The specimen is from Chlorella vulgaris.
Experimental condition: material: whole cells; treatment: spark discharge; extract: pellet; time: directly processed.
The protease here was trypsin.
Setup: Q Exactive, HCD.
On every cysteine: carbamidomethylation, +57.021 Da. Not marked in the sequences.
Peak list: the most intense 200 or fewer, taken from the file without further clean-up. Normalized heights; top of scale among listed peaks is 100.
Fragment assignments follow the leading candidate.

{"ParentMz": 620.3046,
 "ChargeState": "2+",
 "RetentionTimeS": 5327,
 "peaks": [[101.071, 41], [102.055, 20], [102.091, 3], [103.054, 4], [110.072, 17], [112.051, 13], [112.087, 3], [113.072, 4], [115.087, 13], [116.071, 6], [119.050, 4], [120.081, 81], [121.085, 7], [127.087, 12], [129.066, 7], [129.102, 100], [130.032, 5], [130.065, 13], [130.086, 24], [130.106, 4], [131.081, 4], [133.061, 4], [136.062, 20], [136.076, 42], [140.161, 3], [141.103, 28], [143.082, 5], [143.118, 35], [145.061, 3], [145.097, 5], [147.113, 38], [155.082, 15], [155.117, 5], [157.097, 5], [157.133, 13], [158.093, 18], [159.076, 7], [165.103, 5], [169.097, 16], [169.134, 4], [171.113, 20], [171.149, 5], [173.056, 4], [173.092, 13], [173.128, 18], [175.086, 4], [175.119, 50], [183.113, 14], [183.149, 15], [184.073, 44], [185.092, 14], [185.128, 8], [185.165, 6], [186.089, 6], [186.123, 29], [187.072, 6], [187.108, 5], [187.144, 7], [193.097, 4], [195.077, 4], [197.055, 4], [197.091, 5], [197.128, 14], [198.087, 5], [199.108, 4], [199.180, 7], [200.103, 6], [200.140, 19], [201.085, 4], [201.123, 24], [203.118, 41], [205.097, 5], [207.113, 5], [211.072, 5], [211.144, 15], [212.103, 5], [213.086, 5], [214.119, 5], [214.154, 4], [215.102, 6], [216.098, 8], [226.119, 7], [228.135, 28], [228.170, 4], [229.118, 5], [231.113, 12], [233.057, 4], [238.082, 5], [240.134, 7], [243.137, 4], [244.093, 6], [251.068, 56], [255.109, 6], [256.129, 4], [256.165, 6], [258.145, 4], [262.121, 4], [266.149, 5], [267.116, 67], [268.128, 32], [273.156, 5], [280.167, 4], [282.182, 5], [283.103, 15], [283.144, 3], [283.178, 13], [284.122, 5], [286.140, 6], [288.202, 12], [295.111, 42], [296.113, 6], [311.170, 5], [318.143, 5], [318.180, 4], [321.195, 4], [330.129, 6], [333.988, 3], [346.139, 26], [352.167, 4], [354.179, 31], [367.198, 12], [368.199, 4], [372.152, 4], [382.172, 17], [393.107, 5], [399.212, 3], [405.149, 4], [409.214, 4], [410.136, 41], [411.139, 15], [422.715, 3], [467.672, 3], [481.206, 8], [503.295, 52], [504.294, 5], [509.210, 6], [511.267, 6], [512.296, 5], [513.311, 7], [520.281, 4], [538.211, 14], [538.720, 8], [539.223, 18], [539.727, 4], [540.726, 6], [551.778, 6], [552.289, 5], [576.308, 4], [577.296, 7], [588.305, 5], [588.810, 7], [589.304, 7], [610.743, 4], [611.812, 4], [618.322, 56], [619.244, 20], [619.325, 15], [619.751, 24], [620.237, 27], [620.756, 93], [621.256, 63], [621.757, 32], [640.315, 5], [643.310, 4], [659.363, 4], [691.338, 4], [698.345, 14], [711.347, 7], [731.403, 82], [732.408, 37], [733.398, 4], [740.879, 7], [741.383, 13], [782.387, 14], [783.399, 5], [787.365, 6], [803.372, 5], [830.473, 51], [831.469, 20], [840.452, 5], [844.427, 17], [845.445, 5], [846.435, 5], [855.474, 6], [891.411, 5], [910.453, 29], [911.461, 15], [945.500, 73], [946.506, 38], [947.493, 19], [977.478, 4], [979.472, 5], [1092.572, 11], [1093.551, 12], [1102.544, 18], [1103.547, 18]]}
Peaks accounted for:
175.119  y1
288.202  y2
503.295  y4
618.322  y5
731.403  y6
830.473  y7
945.500  y8
1092.572  y9
295.111  b2
410.136  b3
509.210  b4
158.093  y1-NH3
231.113  b2-CH4SO
346.139  b3-CH4SO
267.116  a2
588.305  precursor-CH4SO(2+)
101.071  Q immonium
112.087  R-NH3 immonium
120.081  F immonium
121.085  F immonium isotope
296.113  b2 isotope
411.139  b3 isotope
504.294  y4 isotope
588.810  precursor-CH4SO(2+) isotope
619.325  y5 isotope
732.408  y6 isotope
831.469  y7 isotope
946.506  y8 isotope
Proposed peptides: {"M[Oxidation]FDVLDSQLR": "firm, 99%"}
Chemical formula: C53H86N14O18S
Monoisotopic mass: 1238.5965 Da
Precursor mass error: -1.5 ppm
Bond coverage: 8 of 9
Source protein: Triosephosphate isomerase (D9Q98_004561, A0A9D4TPX4)
Protein positions: 171-180
Organism: Chlorella vulgaris
Neutral mass: 1238.595 Da
Order not fixed by the main ion series: S7-Q8